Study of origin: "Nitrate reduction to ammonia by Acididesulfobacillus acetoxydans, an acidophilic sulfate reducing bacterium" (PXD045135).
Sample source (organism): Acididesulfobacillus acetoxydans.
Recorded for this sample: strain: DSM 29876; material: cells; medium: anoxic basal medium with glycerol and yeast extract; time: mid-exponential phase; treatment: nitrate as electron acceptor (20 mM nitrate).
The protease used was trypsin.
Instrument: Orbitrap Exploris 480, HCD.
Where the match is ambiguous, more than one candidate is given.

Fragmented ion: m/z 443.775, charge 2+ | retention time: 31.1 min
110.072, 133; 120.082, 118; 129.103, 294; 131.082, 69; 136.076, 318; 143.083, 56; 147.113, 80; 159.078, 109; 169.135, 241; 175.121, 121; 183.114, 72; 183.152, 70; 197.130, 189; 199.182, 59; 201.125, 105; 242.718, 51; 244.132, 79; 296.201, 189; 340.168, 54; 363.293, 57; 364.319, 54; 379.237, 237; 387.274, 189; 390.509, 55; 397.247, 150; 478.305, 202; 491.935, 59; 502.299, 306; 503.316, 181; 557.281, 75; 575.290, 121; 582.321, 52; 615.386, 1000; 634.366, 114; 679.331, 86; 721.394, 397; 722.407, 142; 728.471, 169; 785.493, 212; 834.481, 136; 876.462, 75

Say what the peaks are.
- 175.121: y1 +R
- 387.274: y3 +VL
- 502.299: y4 +D
- 615.386: y5 +L
- 728.471: y6 +I
- 785.493: y7 +G
- 159.078: b2 +TG
- 131.082: a2

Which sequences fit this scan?
TGILDVLR
Match confidence: secure

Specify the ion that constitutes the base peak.
The ion at m/z 615.386 is y5, corresponding to the last 5 residues (LDVLR), charge 1+.